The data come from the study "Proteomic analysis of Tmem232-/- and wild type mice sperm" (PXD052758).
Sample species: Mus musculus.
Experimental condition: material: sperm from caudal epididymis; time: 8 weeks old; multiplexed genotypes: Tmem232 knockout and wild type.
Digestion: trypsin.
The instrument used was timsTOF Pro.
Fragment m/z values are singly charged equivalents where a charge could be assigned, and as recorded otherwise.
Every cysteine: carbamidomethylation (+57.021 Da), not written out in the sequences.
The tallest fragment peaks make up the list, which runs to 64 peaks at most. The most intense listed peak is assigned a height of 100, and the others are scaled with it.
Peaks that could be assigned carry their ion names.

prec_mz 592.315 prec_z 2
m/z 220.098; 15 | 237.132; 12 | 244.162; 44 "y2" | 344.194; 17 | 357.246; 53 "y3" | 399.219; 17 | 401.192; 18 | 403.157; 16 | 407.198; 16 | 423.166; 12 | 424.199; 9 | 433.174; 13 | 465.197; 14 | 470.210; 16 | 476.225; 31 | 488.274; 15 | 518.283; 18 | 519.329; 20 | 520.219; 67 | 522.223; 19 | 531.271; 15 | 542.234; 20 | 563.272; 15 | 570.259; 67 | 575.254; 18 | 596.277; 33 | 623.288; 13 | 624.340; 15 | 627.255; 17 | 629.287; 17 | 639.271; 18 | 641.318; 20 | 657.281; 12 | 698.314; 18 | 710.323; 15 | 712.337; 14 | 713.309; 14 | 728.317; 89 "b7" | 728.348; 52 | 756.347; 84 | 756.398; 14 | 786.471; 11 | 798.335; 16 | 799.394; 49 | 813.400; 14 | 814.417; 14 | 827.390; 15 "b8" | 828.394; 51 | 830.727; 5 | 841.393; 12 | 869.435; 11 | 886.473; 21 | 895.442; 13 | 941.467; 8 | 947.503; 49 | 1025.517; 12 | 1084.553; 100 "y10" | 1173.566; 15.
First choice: VSDQNSPVLPK
Assignment confidence: 85%
Alternative assignments: another sequence or form (15%)
Molecular formula: C51H86N14O18
Calculated monoisotopic mass: 1182.6245 Da
Intensity explained: 21%
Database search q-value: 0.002
Protein: Ubiquitin carboxyl-terminal hydrolase 24 (Usp24, B1AY13)
Protein positions: 2039-2049
Observed mass: 1182.615 Da